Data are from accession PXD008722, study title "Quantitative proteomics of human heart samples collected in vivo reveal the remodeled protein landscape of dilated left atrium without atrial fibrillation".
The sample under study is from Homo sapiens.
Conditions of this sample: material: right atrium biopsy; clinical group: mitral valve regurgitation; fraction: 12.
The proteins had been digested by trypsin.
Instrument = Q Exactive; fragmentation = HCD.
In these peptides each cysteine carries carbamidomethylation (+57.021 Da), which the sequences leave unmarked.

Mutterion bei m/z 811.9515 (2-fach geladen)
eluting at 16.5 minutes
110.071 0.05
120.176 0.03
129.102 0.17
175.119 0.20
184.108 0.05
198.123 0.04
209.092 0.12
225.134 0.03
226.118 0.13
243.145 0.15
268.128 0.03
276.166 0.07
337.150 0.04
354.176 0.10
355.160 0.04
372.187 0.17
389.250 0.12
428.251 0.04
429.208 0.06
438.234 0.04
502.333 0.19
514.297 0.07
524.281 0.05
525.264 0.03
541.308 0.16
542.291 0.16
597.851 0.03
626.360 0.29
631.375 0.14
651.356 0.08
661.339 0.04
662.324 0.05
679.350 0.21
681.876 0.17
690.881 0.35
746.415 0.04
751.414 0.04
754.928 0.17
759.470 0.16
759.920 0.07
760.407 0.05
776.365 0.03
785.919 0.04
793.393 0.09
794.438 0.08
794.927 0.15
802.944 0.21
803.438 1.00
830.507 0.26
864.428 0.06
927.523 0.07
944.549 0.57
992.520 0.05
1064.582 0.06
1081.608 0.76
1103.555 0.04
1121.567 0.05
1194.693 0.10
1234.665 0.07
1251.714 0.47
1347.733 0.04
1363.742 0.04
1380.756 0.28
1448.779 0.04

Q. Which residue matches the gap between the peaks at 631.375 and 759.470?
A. Gap: 128.095 | Match: lysine (K) | Residue mass: 128.095

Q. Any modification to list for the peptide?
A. Nope.

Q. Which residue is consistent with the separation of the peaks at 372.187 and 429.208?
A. gap=57.021; residue=glycine (G); residue mass=57.021

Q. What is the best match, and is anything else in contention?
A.
1. NKEGLHNAKEILTR, probability 99%

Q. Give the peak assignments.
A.
precursor-NH3(2+) 803.438
y9 1081.608
y8 944.549
y11 1251.714
y12(2+) 690.881
y11(2+) 626.360
y12 1380.756
y7 830.507
b6 679.350
precursor-H2O(2+) 802.944
y1 175.119
y4 502.333
y12-H2O(2+) 681.876
b3 372.187
y13(2+) 754.928
y6 759.470
b5 542.291
y9(2+) 541.308
b2 243.145
y5 631.375
b2-NH3 226.118
y3 389.250
b3-H2O 354.176
y10 1194.693
b7 793.393
a6 651.356
a5 514.297
y2 276.166
y8-NH3 927.523
b4 429.208
b8 864.428
y9-NH3 1064.582
b6-NH3 662.324
b10 1121.567
immonium H 110.071
b9 992.520
b5-H2O 524.281
b13 1448.779
b10-H2O 1103.555
b3-NH3 355.160
b6-H2O 661.339
internal KEGL 428.251
b12 1347.733
y13-NH3(2+) 746.415
y10(2+) 597.851
b5-NH3 525.264
b7-NH3 776.365
b2-H2O 225.134

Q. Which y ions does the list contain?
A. y1, y2, y3, y4, y5, y6, y7, y8, y9, y10, y11, y12 and y13.

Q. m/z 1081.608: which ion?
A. At m/z 1081.608 the ion is y9, which denotes the last 9 residues (HNAKEILTR), charge 1+.

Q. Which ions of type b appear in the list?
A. b2, b3, b4, b5, b6, b7, b8, b9, b10, b12 and b13.